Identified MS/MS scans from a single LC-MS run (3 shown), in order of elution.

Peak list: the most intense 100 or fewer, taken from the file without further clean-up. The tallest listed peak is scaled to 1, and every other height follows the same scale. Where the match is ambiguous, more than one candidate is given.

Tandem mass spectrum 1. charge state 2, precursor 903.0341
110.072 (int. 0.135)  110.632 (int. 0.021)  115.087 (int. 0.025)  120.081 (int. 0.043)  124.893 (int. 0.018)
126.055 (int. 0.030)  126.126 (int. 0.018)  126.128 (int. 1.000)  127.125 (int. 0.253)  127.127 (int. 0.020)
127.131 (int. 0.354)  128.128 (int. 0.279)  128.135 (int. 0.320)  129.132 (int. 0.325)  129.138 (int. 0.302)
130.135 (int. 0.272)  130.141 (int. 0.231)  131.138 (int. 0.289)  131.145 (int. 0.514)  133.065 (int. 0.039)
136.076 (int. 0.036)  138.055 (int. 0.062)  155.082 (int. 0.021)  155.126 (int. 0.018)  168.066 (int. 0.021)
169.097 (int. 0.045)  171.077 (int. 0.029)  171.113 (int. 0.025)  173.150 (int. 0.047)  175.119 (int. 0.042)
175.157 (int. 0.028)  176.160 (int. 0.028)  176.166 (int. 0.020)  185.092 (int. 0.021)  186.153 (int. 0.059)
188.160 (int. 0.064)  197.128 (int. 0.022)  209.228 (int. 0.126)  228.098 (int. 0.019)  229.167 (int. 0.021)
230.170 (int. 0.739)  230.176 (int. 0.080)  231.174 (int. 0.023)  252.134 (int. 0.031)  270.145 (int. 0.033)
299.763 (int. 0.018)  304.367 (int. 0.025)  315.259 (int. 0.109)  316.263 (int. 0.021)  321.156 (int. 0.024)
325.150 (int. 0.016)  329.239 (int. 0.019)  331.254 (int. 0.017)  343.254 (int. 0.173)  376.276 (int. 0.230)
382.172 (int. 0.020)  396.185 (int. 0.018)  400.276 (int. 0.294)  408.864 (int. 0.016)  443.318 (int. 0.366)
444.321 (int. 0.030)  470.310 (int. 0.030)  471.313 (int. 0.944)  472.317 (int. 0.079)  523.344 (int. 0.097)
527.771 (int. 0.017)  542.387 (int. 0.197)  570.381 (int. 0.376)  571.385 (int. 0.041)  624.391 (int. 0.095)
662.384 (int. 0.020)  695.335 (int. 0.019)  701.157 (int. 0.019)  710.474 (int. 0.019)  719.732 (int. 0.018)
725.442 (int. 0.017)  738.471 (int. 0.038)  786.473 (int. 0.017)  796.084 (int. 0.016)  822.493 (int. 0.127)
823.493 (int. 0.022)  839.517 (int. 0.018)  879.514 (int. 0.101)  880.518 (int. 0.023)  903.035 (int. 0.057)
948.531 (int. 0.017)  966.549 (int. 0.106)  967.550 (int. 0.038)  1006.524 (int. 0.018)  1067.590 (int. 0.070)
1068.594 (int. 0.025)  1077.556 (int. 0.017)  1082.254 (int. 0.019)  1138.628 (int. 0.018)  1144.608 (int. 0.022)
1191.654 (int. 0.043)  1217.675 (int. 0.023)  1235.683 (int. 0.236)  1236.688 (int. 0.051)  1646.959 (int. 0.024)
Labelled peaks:
- y_1, 376.276
- y_2, 523.344
- y_3, 624.391
- y_4, 725.442
- y_5, 822.493
- y_6, 879.514
- y_7, 966.549
- y_8, 1067.590
- y_9, 1138.628
- y_10, 1235.683
- b_1, 343.254
- b_2, 400.276
- b_3, 471.313
- b_4, 570.381
- b_6, 738.471
- b_7, 839.517
- y_7-H2O, 948.531
- y_10-H2O, 1217.675
- a_1, 315.259
- a_3, 443.318
- a_4, 542.387
- a_6, 710.474
- precursor++, 903.035
- internal GP, 155.082
- internal PA, 169.097
- internal AV, 171.113
- internal VP, 197.128
- internal PAT-H2O, 252.134
- internal PAT, 270.145
- immonium F, 120.081
- tag ion, 230.170
- reporter ion, 126.126
- reporter ion, 126.128
- reporter ion, 127.125
- reporter ion, 127.127
- reporter ion, 127.131
- reporter ion, 128.128
- reporter ion, 128.135
- reporter ion, 129.132
- reporter ion, 129.138
- reporter ion, 130.135
- reporter ion, 130.141
- reporter ion, 131.138
- reporter ion, 131.145
- tag ion 13C, 231.174
- a_1 13C, 316.263
- a_3 13C, 444.321
- b_3 13C, 472.317
- b_4 13C, 571.385
- y_5 13C, 823.493
- y_6 13C, 880.518
- y_7 13C, 967.550
- y_8 13C, 1068.594
- y_10 13C, 1236.688
Suggested sequence: [+229.1629]-LGAVPATSGPTTFK[+229.1629] - 0.99
Precursor mass error: +2.0 ppm

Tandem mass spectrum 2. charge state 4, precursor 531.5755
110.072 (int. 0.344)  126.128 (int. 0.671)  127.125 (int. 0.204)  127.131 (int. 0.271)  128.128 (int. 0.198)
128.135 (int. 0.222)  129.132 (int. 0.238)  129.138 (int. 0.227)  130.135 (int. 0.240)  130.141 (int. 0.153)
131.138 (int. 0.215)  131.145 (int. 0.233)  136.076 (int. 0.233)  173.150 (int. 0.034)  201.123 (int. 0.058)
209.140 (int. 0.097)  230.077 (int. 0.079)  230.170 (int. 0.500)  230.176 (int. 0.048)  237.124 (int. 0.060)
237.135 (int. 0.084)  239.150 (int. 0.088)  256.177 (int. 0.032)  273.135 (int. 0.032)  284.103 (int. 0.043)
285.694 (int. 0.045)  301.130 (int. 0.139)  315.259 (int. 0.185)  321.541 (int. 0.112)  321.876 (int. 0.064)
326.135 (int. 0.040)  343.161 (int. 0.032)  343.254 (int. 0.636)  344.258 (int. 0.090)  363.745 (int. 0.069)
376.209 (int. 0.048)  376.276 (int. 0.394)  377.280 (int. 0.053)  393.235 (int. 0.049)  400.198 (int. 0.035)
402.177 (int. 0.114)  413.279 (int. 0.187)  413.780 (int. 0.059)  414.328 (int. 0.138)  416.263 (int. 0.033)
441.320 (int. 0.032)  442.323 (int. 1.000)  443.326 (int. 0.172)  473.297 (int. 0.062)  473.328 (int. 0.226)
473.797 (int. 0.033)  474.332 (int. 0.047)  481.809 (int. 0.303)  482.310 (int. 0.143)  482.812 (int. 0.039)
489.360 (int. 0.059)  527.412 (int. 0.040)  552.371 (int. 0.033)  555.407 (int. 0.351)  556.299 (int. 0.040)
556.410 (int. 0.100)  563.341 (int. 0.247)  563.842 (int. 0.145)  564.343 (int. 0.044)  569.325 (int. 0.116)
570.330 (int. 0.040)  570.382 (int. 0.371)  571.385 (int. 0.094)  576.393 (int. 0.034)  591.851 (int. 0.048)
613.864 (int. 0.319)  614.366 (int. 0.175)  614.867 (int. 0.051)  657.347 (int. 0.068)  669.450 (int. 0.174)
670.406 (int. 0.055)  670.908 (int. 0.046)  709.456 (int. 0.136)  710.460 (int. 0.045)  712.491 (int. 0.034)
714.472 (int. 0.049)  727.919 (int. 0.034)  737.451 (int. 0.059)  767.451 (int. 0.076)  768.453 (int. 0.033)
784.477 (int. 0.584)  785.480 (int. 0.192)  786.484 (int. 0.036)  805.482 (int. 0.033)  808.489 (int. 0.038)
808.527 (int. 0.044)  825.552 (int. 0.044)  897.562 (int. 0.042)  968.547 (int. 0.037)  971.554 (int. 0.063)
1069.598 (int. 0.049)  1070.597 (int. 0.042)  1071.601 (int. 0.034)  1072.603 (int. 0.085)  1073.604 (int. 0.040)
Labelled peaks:
- y_1, 376.276
- y_2, 473.328
- y_3, 570.382
- y_3++, 285.694
- y_4++, 363.745
- y_5, 825.552
- y_5++, 413.279
- y_6++, 481.809
- y_6+++, 321.541
- y_7++, 563.341
- y_8++, 613.864
- y_9++, 670.406
- y_10++, 727.919
- b_1, 343.254
- b_2, 442.323
- b_3, 555.407
- b_4, 669.450
- b_5, 784.477
- b_6, 897.562
- y_3-H2O, 552.371
- y_4-NH3, 709.456
- y_5-NH3, 808.527
- y_6-NH3++, 473.297
- b_5-NH3, 767.451
- a_1, 315.259
- a_2, 414.328
- a_3, 527.412
- internal HV-CO, 209.140
- internal ND, 230.077
- internal HV, 237.135
- internal VR, 256.177
- internal YH-CO, 273.135
- internal YH, 301.130
- internal IND, 343.161
- internal HVR, 393.235
- internal YHV, 400.198
- internal TYH, 402.177
- internal YHVR, 556.299
- immonium H, 110.072
- immonium Y, 136.076
- tag ion, 230.170
- reporter ion, 126.128
- reporter ion, 127.125
- reporter ion, 127.131
- reporter ion, 128.128
- reporter ion, 128.135
- reporter ion, 129.132
- reporter ion, 129.138
- reporter ion, 130.135
- reporter ion, 130.141
- reporter ion, 131.138
- reporter ion, 131.145
- y_6+++ 13C, 321.876
- b_1 13C, 344.258
- y_1 13C, 377.280
- y_5++ 13C, 413.780
- b_2 13C, 443.326
- y_6-NH3++ 13C, 473.797
- y_2 13C, 474.332
- y_6++ 13C, 482.310
- y_6++ 13C2, 482.812
- b_3 13C, 556.410
- y_7++ 13C, 563.842
- y_7++ 13C2, 564.343
- y_3 13C, 571.385
- y_8++ 13C, 614.366
- y_8++ 13C2, 614.867
- y_9++ 13C, 670.908
- y_4-NH3 13C, 710.460
- b_5-NH3 13C, 768.453
- b_5 13C, 785.480
- b_5 13C2, 786.484
Suggested sequence: [+229.1629]-LVINDLTYHVRPPK[+229.1629] - 0.99
Precursor mass error: +2.8 ppm

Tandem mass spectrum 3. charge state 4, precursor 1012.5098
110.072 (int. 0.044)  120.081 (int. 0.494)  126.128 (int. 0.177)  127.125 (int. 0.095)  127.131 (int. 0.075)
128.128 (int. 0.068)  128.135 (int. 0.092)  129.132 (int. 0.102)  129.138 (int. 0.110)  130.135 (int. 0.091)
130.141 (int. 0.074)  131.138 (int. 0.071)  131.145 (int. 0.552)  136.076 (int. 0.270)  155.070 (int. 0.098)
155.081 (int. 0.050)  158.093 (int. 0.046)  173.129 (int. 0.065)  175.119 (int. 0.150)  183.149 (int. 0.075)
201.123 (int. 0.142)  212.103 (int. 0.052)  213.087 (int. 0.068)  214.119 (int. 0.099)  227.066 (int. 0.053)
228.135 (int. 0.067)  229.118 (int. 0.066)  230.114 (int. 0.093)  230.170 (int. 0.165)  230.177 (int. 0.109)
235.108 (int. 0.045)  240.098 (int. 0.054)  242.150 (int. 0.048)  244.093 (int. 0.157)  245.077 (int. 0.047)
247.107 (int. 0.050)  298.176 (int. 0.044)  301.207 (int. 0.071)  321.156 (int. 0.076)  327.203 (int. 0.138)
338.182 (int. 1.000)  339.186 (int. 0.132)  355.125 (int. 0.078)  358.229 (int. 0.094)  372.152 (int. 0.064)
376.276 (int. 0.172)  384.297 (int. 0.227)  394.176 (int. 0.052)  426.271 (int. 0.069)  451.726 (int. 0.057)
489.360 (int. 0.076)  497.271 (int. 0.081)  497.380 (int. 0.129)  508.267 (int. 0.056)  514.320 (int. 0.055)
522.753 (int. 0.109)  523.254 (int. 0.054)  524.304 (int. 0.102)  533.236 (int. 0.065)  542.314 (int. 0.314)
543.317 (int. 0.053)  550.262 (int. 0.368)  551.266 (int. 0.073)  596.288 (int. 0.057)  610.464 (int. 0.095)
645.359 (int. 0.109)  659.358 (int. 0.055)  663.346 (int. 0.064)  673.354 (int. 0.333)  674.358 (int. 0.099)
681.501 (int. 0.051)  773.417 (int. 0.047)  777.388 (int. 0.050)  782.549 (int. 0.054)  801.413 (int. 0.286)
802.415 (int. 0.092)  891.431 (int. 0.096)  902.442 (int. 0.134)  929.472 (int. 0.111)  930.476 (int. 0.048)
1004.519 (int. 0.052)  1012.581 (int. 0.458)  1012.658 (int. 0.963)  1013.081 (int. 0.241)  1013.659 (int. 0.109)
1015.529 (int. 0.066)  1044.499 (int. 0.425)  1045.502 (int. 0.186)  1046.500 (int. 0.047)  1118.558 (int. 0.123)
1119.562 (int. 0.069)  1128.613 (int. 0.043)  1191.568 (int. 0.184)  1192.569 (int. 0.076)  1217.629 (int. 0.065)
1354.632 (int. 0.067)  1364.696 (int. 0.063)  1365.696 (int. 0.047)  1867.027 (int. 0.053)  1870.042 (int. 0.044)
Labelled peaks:
- y_1, 175.119
- y_2, 338.182
- y_4, 550.262
- y_5, 663.346
- y_6, 777.388
- y_7, 891.431
- y_8, 1004.519
- y_9, 1118.558
- y_10, 1217.629
- y_11, 1364.696
- b_1, 301.207
- b_2, 358.229
- b_4, 542.314
- b_5, 673.354
- b_6, 801.413
- b_7, 929.472
- b_8, 1044.499
- b_9, 1191.568
- b_10, 1354.632
- y_1-NH3, 158.093
- y_2-NH3, 321.156
- y_4-NH3, 533.236
- b_4-H2O, 524.304
- a_4, 514.320
- a_5, 645.359
- a_6, 773.417
- internal GP, 155.081
- internal TV-CO, 173.129
- internal TV, 201.123
- internal TQ-H2O, 212.103
- internal PD, 213.087
- internal VN, 214.119
- internal ED-H2O, 227.066
- internal NL, 228.135
- internal VE, 229.118
- internal TQ, 230.114
- internal QL, 242.150
- internal QD, 244.093
- internal ED, 245.077
- internal VNL, 327.203
- internal QQD, 372.152
- immonium F, 120.081
- immonium Y, 136.076
- tag ion, 230.170
- reporter ion, 126.128
- reporter ion, 127.125
- reporter ion, 127.131
- reporter ion, 128.128
- reporter ion, 128.135
- reporter ion, 129.132
- reporter ion, 129.138
- reporter ion, 130.135
- reporter ion, 130.141
- reporter ion, 131.138
- reporter ion, 131.145
- y_2 13C, 339.186
- b_4 13C, 543.317
- y_4 13C, 551.266
- b_5 13C, 674.358
- b_6 13C, 802.415
- b_7 13C, 930.476
- b_8 13C, 1045.502
- b_8 13C2, 1046.500
- y_9 13C, 1119.562
- b_9 13C, 1192.569
- y_11 13C, 1365.696
Suggested sequence: [+229.1629]-AGPSMQQDFYTVEDLATQLLSSAFVNLNNIPDYR - 0.99
Precursor mass error: +4.1 ppm

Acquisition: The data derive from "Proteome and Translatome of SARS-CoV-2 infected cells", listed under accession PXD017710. Species sampled: Homo sapiens. The sample: run type: fraction series; material: cells; fraction: 7. Protein digestion was performed with trypsin. The instrument in this experiment was Q Exactive HF; ions were fragmented by HCD.